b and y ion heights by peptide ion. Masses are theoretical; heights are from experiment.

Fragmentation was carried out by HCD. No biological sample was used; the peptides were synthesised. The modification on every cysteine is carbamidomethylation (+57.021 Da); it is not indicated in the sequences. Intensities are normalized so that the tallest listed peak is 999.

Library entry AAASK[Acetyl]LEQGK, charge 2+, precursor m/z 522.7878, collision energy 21
[143.081,330] <b2>
[147.113,40] <y1>
[204.134,210] <y2>
[214.119,240] <b3>
[301.151,90] <b4>
[332.193,170] <y3>
[372.716,40] <y6++>
[416.232,200] <y7++>
[451.751,999] <y8++>
[461.235,290] <y4>
[471.256,130] <b5>
[487.269,160] <y9++>
[574.320,390] <y5>
[584.340,90] <b6>
[713.383,90] <b7>
[744.425,200] <y6>
[831.457,539] <y7>
[841.441,140] <b8>
[898.463,40] <b9>
[902.494,509] <y8>

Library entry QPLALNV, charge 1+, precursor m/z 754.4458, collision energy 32
[226.119,278] <b2>
[232.129,611] <y2>
[339.203,999] <b3>
[345.213,278] <y3>
[410.240,611] <b4>
[416.250,111] <y4>
[523.324,444] <b5>
[529.334,111] <y5>
[626.387,278] <y6>
[637.367,721] <b6>

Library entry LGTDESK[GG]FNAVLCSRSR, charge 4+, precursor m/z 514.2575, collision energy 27
[171.113,250] <b2>
[175.119,60] <y1>
[262.151,80] <y2>
[272.160,50] <b3>
[333.161,40] <y5++>
[389.703,300] <y6++>
[403.877,50] <y10+++>
[439.237,609] <y7++>
[474.756,909] <y8++>
[484.589,70] <y11+++>
[505.284,40] <y4>
[513.600,210] <y12+++>
[516.230,60] <b5>
[531.777,979] <y9++>
[556.614,80] <y13+++>
[589.278,100] <b10++>
[594.957,280] <y14+++>
[605.311,999] <y10++>
[628.639,370] <y15+++>
[647.646,819] <y16+++>
[665.315,50] <y5>
[695.354,40] <b12++>
[726.380,190] <y11++>
[769.896,310] <y12++>
[834.418,200] <y13++>
[845.400,80] <b7>
[891.931,110] <y14++>

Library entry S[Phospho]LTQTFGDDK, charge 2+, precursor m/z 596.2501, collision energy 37
[147.113,460] <y1>
[262.140,999] <y2>
[281.090,70] <b2>
[377.167,130] <y3>
[382.137,30] <b3>
[434.188,440] <y4>
[581.257,390] <y5>
[682.304,529] <y6>
[810.363,90] <y7>
[911.411,140] <y8>

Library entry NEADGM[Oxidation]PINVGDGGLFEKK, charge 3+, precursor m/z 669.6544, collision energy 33
[147.113,190] <y1>
[244.093,999] <b2>
[275.208,220] <y2>
[315.130,190] <b3>
[389.727,80] <y7++>
[404.250,60] <y3>
[430.157,70] <b4>
[447.240,50] <y8++>
[475.751,60] <y9++>
[487.178,80] <b5>
[525.285,60] <y10++>
[551.319,170] <y4>
[582.306,140] <y11++>
[634.214,180] <b6>
[638.848,30] <y12++>
[687.375,969] <y13++>
[721.424,30] <y6>
[760.893,90] <y14++>
[778.446,440] <y7>
[789.403,140] <y15++>
[846.917,130] <y16++>
[882.435,150] <y17++>
[893.473,160] <y8>
[950.494,949] <y9>
[1049.563,360] <y10>
[1163.605,669] <y11>
[1276.690,70] <y12>
[1373.742,440] <y13>

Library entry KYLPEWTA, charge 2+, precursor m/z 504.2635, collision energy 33
[191.103,999] <y2>
[292.166,140] <b2>
[377.182,190] <y3>
[405.250,869] <b3>
[502.302,70] <b4>
[603.277,280] <y5>
[631.345,989] <b5>
[716.361,50] <y6>
[817.424,869] <b6>
[879.425,70] <y7>
[918.472,110] <b7>